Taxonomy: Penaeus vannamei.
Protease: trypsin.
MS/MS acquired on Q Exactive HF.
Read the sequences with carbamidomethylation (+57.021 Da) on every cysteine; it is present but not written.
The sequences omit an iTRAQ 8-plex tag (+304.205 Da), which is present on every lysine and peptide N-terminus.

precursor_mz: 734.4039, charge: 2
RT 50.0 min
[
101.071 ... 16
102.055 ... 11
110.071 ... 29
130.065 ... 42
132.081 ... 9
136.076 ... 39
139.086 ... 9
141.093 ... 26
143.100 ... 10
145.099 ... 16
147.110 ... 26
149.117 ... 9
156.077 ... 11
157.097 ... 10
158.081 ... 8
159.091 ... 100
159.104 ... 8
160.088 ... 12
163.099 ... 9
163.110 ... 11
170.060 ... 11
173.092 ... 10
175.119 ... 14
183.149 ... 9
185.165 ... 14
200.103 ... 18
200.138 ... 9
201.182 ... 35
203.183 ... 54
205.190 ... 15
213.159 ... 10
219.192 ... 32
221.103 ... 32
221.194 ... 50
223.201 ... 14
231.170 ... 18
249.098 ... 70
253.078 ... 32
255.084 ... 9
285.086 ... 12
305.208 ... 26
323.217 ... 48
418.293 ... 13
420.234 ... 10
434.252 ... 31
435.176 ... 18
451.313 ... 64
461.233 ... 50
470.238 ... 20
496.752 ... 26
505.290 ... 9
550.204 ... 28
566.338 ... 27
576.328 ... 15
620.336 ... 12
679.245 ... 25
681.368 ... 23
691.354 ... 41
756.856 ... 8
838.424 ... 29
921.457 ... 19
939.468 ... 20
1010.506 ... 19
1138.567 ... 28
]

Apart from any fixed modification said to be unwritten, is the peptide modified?
No modifications to list.

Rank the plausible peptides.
{"EAADFTAQVIV": "99%"}

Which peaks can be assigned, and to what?
  101.07 Imm-Q
  102.06 Imm-E
  213.16 y2-H2O
  231.17 y2
  434.25 b1
  505.29 b2
  576.33 b3
  691.35 b4
  838.42 b5
  921.46 b6-H2O
  939.47 b6
  1010.51 b7
  1138.57 b8

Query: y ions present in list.
y2.

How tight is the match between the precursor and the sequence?
+0.6 ppm, based on a calculated m/z of 734.4035.

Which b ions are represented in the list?
b1, b2, b3, b4, b5, b6, b7 and b8.